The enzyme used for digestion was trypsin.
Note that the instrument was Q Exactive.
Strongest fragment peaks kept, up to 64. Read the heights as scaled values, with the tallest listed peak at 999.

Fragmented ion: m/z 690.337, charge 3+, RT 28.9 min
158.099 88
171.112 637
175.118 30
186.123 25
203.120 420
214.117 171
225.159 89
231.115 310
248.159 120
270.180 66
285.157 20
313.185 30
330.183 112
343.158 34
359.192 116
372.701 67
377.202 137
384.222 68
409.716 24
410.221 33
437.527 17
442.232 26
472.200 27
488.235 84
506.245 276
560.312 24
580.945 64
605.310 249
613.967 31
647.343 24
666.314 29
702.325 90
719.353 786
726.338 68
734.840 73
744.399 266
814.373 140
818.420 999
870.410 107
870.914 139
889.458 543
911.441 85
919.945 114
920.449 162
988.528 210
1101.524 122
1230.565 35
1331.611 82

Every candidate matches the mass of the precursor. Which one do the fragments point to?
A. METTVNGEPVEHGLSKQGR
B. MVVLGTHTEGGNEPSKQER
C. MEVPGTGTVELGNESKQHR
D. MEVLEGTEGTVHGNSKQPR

Best fit: B
The b and y ions that match come to 1 for A, 14 for B, 1 for C and 1 for D.

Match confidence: 0.99
Matched peaks:
m/z 203.120: a_2
m/z 231.115: b_2
m/z 744.399: y_6
m/z 920.449: y_17 2+ isotope
m/z 870.914: y_16 2+ isotope
m/z 1101.524: y_10
m/z 919.945: y_17 2+
m/z 330.183: b_3
m/z 870.410: y_16 2+
m/z 911.441: y_17-NH3 2+
m/z 1331.611: y_12
m/z 734.840: y_13 2+
m/z 372.701: y_6 2+
m/z 270.180: VLG internal
m/z 1230.565: y_11
m/z 313.185: PSK internal
m/z 175.118: y_1
m/z 666.314: y_12 2+
m/z 560.312: y_4
m/z 647.343: y_5